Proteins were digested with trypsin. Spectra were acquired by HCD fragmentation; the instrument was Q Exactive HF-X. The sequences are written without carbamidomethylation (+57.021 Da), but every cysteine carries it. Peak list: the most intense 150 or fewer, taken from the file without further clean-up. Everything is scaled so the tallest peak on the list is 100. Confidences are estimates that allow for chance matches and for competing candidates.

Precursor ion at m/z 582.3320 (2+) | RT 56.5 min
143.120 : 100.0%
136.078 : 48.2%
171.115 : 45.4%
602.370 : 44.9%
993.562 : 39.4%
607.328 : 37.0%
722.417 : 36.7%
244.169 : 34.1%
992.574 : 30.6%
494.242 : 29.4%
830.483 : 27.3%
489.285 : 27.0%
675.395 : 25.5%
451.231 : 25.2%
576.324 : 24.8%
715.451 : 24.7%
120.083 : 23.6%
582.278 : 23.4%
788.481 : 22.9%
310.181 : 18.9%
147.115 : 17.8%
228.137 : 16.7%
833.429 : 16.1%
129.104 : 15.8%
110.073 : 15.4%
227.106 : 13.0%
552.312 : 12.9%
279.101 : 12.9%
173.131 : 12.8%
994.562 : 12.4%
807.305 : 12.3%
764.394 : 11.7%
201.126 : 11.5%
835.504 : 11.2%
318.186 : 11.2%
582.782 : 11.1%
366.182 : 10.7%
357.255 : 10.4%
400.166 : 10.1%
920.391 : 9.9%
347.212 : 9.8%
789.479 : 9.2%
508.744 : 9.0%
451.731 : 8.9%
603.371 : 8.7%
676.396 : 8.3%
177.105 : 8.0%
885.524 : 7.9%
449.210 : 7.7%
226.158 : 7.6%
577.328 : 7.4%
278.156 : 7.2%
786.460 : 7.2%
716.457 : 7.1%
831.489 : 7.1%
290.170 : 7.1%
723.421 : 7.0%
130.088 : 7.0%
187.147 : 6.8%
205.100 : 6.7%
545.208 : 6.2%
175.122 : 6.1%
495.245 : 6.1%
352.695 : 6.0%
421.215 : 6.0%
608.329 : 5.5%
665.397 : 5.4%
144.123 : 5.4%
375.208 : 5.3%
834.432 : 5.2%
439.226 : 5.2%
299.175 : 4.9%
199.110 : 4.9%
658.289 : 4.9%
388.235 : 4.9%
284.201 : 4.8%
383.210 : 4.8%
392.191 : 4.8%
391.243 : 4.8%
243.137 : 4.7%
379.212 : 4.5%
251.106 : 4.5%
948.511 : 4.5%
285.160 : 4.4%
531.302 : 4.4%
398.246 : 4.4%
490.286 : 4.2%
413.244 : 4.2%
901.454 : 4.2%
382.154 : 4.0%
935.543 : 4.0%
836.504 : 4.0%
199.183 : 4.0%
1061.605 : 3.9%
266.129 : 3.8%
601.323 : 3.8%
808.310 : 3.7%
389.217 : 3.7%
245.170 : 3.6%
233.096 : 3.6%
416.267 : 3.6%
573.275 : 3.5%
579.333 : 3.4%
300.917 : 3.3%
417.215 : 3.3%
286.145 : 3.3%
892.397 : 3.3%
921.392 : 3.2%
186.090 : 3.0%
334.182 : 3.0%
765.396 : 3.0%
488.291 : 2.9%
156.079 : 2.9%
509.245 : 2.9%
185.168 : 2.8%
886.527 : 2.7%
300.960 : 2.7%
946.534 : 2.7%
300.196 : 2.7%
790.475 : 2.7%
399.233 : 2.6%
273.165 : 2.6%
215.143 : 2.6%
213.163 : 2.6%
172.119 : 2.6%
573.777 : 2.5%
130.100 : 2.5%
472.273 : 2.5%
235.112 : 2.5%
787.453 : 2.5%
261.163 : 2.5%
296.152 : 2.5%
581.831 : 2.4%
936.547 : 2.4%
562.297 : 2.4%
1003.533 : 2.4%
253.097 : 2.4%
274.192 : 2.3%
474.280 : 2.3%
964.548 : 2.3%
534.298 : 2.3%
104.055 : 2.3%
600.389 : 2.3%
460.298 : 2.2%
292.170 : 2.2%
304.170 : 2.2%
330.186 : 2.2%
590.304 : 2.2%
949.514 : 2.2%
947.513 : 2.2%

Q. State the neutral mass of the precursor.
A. 1162.649 Da, from (m/z − 1.00728) × 2.

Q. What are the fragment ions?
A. 175.12 is y1 | 274.19 is y2 | 388.24 is y3 | 489.29 is y4 | 602.37 is y5 | 715.45 is y6 | 830.48 is y7 | 171.12 is b2 | 334.18 is b3 | 449.21 is b4 | 562.30 is b5 | 143.12 is a2 | 421.22 is a4 | 534.30 is a5 | 136.08 is Imm-Y | 144.12 is a2 M+1 | 172.12 is b2 M+1 | 490.29 is y4 M+1 | 603.37 is y5 M+1 | 716.46 is y6 M+1 | 831.49 is y7 M+1

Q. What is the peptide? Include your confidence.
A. GIYDILTNVR
P(correct): 99%
Competing matches: none in contention
Another precursor seems to contribute: AVGFLVGQIMK (2+), giving 147.12 is y1 | 228.14 is b3 | 278.16 is y2 | 375.21 is b4 | 391.24 is y3 | 488.29 is b5 | 576.32 is y5 | 675.40 is y6 | 788.48 is y7 | 992.57 is y9